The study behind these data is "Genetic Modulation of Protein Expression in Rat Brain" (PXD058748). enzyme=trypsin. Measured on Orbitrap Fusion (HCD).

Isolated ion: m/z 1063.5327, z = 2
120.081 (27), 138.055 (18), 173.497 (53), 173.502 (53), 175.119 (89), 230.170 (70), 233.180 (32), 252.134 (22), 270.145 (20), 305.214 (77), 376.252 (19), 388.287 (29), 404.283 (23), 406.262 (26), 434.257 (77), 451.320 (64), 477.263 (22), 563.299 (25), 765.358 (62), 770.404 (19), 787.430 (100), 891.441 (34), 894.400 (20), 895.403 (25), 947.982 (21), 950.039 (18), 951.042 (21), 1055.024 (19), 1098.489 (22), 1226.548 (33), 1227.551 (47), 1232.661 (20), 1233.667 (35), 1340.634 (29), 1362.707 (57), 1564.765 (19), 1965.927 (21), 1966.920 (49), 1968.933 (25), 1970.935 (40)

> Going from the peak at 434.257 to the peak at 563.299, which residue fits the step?
The gap is 129.042, which matches glutamate (E), residue mass 129.043.

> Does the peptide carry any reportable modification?
Yes, list a TMTpro tag on the N-terminus.

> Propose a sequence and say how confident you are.
[+304.2071]-EESDEGFQIPATITER
P(correct): 0.99

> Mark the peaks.
120.081: imm F | 175.119: y1 | 252.134: int(PAT-H2O) | 270.145: int(PAT) | 305.214: tag ion | 406.262: a1 | 434.257: b1 | 563.299: b2 | 765.358: b4 | 770.404: y7-NH3 | 787.430: y7 | 894.400: b5 | 1055.024: p-NH3^2 | 1098.489: b7 | 1226.548: b8 | 1227.551: b8 isotope | 1232.661: y11

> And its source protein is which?
Serine/threonine-protein kinase DCLK1 (Dclk1, O08875), residues 67 to 82.

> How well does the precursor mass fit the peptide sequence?
m/z calculated: 1063.5323. Resulting error: +0.4 ppm.

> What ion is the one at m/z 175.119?
m/z 175.119 is y1: the last residue (R), charge 1+.